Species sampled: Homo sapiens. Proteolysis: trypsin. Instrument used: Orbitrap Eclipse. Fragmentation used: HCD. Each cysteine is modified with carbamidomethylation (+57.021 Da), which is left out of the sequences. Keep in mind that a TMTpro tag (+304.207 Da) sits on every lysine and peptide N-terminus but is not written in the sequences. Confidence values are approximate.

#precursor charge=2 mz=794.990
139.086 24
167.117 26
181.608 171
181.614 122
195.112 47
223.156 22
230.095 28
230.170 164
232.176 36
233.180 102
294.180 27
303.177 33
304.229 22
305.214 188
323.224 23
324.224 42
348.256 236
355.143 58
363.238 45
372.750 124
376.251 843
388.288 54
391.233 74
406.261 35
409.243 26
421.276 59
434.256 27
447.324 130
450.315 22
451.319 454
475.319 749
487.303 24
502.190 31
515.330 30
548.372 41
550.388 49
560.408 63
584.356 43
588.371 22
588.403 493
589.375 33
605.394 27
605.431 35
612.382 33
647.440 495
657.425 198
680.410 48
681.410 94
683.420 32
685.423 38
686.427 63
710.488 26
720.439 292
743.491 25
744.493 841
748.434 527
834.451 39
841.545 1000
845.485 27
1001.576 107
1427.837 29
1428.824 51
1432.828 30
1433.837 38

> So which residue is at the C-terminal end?
K, lysine.

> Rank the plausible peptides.
1. AVLCPPPVK (very high)

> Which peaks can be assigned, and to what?
y1 (451.32), y2 (550.39), y3 (647.44), y4 (744.49), y4 2+ (372.75), y5 (841.55), y5 2+ (421.28), y6 (1001.58), b1 (376.25), b2 (475.32), b3 (588.40), b4 (748.43), b5 (845.49), a1 (348.26), a2 (447.32), a3 (560.41), a4 (720.44), int PP-CO (167.12), int PP (195.11), int PPV (294.18), int CPP (355.14), int PPPV (391.23), intact tag (305.21)

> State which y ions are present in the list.
y1, y2, y3, y4, y5 and y6.

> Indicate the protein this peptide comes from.
Ras-related C3 botulinum toxin substrate 1 (RAC1, P63000), residues 175 to 183 (shared; other genes: 1).

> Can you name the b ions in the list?
b1, b2, b3, b4 and b5.